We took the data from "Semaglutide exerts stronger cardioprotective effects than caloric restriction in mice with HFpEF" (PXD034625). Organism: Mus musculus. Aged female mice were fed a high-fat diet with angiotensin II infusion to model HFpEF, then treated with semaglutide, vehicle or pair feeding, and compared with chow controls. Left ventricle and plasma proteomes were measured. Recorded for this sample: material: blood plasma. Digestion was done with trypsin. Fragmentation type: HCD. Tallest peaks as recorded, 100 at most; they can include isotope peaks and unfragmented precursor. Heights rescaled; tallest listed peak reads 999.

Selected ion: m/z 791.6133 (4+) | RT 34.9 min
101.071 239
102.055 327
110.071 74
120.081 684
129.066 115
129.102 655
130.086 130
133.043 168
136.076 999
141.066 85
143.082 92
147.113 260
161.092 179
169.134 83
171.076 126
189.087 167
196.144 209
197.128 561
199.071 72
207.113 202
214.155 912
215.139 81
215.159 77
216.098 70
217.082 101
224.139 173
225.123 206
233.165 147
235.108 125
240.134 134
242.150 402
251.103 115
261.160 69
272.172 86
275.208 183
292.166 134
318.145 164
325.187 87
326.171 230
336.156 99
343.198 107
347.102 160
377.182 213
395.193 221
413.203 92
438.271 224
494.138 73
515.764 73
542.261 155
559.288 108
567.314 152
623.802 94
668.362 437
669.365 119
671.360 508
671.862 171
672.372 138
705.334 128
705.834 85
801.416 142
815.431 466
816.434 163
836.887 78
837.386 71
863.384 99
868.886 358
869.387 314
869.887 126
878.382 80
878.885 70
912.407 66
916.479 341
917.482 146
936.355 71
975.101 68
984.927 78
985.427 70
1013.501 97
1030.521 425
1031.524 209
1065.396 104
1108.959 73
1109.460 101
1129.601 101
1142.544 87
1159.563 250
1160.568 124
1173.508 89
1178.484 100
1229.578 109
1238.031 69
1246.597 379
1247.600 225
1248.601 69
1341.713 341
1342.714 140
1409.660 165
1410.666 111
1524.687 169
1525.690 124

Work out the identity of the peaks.
  136.076 immonium Y
  214.155 a2
  120.081 immonium F
  129.102 y1-H2O
  197.128 internal-LT-H2O
  815.431 y6
  668.362 y5
  1030.521 y8
  242.150 b2
  1246.597 y10
  868.886 b15-H2O 2+
  916.479 y7
  102.055 immonium E
  869.387 b15-H2O 2+ iso1
  147.113 y1
  1159.563 y9
  101.071 a1
  326.171 b3-NH3
  1247.600 y10 iso1
  438.271 y3
  1031.524 y8 iso1
  225.123 b2-NH3
  207.113 internal-SF-CO
  275.208 y2
  161.092 internal-TS-CO
  224.139 b2-H2O
  1524.687 y12
  133.043 immonium C(cam)
  189.087 internal-TS
  1409.660 y11
  318.145 internal-TSF-H2O
  816.434 y6 iso1
  347.102 internal-C(+57.02)AD
  567.314 y4
  233.165 internal-FI-CO
  917.482 y7 iso1
  801.416 b7-H2O
  672.372 b6-H2O
  292.166 internal-YK
  130.086 y1-NH3
  705.334 y11 2+
  869.887 b15-H2O 2+ iso2
  171.076 internal-TS-H2O
  235.108 internal-SF
  1160.568 y9 iso1
  1525.690 y12 iso1
  669.365 y5 iso1
  251.103 internal-YS
  1410.666 y11 iso1
  1229.578 y10-NH3
  559.288 b5-H2O
  343.198 b3
  217.082 internal-SE
  1109.460 y18 2+ iso1
  336.156 internal-TSF
  1013.501 y8-NH3
  623.802 y10 2+
  413.203 b4-NH3
  325.187 b3-H2O
  1142.544 y9-NH3
  705.834 y11 2+ iso1
  215.139 internal-LT
  878.382 y14 2+
  215.159 a2 iso1
  494.138 internal-M(+15.99)C(+57.02)AD
  1108.959 y18 2+
  515.764 y8 2+
  199.071 internal-SE-H2O
  216.098 internal-NT
  878.885 y14 2+ iso1
  261.160 internal-FI
  1248.601 y10 iso2

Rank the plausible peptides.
{"QLTSFIEKGQEM(+15.99)C(+57.02)ADYSENTFTEYKK": "99%"}